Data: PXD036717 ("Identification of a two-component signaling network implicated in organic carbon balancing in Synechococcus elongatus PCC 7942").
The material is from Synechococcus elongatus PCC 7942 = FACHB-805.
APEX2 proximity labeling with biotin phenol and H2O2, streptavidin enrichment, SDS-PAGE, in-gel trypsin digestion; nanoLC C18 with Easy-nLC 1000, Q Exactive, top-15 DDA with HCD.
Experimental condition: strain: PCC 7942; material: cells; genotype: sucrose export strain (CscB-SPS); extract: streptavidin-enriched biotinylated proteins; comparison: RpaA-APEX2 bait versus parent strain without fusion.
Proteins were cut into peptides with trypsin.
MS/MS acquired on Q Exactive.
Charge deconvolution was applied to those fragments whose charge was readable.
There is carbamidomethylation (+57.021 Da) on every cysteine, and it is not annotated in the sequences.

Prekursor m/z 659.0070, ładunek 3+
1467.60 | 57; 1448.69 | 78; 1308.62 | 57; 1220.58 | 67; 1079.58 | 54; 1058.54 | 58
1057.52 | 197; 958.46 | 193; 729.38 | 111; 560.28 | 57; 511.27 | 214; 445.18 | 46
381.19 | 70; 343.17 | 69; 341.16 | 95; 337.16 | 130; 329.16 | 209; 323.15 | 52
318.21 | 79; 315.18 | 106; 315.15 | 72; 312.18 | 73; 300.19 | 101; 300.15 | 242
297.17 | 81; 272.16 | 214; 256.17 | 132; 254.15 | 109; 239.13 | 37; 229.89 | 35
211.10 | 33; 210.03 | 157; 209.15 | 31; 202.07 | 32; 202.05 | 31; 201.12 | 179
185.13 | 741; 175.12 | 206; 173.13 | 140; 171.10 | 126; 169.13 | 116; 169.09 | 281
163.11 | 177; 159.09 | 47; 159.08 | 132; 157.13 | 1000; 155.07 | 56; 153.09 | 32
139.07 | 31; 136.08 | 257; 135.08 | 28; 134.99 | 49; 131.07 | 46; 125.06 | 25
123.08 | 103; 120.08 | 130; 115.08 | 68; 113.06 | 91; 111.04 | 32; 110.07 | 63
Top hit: ALASLADIYVNDAFGAAHR (secure)
Modifications: none; Share of listed intensity explained: 61%; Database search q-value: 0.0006; Neutral mass: 1973.999 Da
Identified fragments: 157.13 a2, 185.13 b2, 136.08 imm. Y, 300.15 internal-LAD, 511.27 y5, 272.16 internal-LAS, 175.12 y1, 1057.52 y10, 958.46 y9, 201.12 internal-SL, 173.13 internal-SL-CO, 256.17 b3, 159.08 internal-AS, 120.08 imm. F, 337.16 internal-GAAH, 729.38 y7, 254.15 internal-LAS-H2O, 1448.69 y13, 312.18 y2, 1220.58 y11, 110.07 imm. H